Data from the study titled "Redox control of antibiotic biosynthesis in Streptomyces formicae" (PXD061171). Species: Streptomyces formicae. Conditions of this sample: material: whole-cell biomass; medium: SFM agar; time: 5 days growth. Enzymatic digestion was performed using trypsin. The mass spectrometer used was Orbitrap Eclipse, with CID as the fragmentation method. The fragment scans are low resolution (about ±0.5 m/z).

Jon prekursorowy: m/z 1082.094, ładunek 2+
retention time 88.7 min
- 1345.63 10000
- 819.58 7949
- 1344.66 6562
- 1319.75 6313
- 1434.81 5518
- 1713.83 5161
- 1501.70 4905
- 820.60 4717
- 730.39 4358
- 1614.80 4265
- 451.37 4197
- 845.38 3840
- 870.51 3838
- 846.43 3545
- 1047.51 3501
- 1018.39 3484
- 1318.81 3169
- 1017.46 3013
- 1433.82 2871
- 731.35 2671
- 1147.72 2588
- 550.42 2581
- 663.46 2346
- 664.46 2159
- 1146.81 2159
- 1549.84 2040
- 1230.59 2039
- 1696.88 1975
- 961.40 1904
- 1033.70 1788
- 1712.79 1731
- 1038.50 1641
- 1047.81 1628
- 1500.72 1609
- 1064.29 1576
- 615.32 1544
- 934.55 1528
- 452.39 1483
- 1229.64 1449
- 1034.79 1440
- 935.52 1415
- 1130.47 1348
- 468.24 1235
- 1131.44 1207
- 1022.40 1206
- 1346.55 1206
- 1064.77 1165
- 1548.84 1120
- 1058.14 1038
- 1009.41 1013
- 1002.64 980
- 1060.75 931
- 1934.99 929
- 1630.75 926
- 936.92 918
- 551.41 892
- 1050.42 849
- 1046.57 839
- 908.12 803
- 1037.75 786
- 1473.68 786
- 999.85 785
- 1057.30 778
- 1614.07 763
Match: (tmtpro)-YFN(deam)DGDIVDGVIVK(tmtpro) (very high, 99%)
Elemental formula: C87[13C]14H157N17[15N]4O30
Calculated monoisotopic mass: 2162.1756 Da
Matched intensity: 44%
Cleavages seen: 11 of 13
Observed mass: 2162.173 Da
Residues whose order the peaks leave open: G5-D6, G10-V11
Fragment ions: 819.58 -> y5; 1344.66 -> b9; 820.60 -> y5 13C; 730.39 -> b3; 451.37 -> y1; 845.38 -> b4; 1318.81 -> y10; 1017.46 -> b6; 1433.82 -> y11; 731.35 -> b3 13C; 550.42 -> y2; 663.46 -> y3; 1146.81 -> y8; 1033.70 -> y7; 1712.79 -> b13; 1500.72 -> b11; 615.32 -> b2; 934.55 -> y6; 452.39 -> y1 13C; 1229.64 -> b8; 1034.79 -> y7 13C; 1130.47 -> b7; 468.24 -> b1; 1131.44 -> b7 13C; 1548.84 -> y12; 551.41 -> y2 13C